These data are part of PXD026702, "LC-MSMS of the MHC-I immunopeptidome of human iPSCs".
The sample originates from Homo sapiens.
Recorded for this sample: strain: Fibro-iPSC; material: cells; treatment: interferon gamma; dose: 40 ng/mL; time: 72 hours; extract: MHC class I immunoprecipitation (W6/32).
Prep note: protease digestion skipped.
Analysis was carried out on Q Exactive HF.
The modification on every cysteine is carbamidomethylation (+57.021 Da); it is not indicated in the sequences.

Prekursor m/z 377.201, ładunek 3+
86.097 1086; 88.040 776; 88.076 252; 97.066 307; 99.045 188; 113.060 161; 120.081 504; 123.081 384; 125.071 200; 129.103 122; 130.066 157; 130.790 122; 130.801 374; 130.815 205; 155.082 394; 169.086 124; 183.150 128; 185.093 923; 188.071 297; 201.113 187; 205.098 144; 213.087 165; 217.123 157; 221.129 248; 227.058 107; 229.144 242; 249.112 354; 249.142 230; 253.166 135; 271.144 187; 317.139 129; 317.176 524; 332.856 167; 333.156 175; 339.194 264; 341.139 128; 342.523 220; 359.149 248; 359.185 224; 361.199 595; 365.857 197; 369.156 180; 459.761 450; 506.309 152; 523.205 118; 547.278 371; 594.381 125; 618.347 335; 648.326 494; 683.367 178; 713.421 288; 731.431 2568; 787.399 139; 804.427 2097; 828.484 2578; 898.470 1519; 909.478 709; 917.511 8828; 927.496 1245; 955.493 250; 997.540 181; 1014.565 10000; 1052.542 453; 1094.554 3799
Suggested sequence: DPLRTWRW
ID confidence: very high
Mods: none
Molecular formula: C53H76N16O12
Cleavages seen: 7 of 7
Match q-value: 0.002
Protein match: TLC domain-containing protein 1 (TLCD1, Q96CP7)
Location: 38-45
Protein's organism: Homo sapiens
Order not shown by the fragments: none
Marked peaks:
y7: 1014.565
y6: 917.511
y5: 804.427
imm. L/I: 86.097
a2: 185.093
a1: 88.040
y2: 361.199
y4: 648.326
y3: 547.278
y7-17: 997.540
b2: 213.087
y1: 205.098
y5-17: 787.399